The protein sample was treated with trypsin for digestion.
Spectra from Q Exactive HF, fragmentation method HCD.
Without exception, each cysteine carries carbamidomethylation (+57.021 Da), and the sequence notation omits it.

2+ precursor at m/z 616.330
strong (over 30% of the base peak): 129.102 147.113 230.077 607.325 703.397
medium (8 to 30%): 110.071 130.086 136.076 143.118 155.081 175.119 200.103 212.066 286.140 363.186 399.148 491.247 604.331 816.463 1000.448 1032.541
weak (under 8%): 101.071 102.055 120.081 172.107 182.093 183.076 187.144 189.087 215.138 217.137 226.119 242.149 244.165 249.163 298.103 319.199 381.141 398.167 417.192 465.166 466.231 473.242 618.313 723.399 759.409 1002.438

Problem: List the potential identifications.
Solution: QADTIVLQTDK, very strong, 99%

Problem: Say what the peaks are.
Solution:
703.397	y6
607.325	precursor-H2O(2+)
147.113	y1
129.102	y1-H2O
604.331	y5
399.148	b4-NH3
130.086	y1-NH3
363.186	y3
200.103	b2
491.247	y4
101.071	a1
298.103	b3-NH3
183.076	b2-NH3
172.107	a2
187.144	internal TI-CO
215.138	internal TI
723.399	b7-H2O
242.149	internal LQ
398.167	b4-H2O
182.093	b2-H2O

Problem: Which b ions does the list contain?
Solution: b2.

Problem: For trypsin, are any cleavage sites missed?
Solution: Missed sites: 0.

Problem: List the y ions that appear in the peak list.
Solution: y1, y3, y4, y5 and y6.

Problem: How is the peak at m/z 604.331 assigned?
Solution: At m/z 604.331 the ion is y5, which denotes the last 5 residues (LQTDK), charge 1+.